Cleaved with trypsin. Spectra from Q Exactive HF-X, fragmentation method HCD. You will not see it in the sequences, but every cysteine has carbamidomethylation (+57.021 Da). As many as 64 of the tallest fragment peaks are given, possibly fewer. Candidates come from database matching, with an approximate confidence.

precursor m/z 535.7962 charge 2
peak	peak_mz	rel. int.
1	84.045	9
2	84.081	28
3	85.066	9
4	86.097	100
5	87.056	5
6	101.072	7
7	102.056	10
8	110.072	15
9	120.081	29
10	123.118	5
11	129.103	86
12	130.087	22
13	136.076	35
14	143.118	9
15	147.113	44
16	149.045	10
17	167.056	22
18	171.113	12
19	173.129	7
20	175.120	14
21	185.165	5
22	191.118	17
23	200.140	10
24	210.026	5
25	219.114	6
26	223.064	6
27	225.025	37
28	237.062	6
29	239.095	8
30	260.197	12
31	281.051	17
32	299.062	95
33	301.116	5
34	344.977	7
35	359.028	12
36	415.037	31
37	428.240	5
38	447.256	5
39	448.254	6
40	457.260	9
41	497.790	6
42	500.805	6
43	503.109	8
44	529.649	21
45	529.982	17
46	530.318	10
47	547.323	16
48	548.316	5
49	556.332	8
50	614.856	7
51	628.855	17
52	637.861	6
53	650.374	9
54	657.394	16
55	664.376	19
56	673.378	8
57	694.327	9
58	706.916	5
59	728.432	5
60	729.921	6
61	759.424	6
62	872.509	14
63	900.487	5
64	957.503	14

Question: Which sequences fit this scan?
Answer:
* IGGDAPLTAAGK: 0.99

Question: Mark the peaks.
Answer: 147.113 = y1, 447.256 = y5, 657.394 = y7, 728.432 = y8, 900.487 = y10, 957.503 = y11, 171.113 = b2, 129.103 = y1-H2O, 130.087 = y1-NH3, 143.118 = a2, 200.140 = a3, 301.116 = internal GGDA, 84.081 = Imm-K-NH3, 86.097 = Imm-L/I

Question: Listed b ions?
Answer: b2.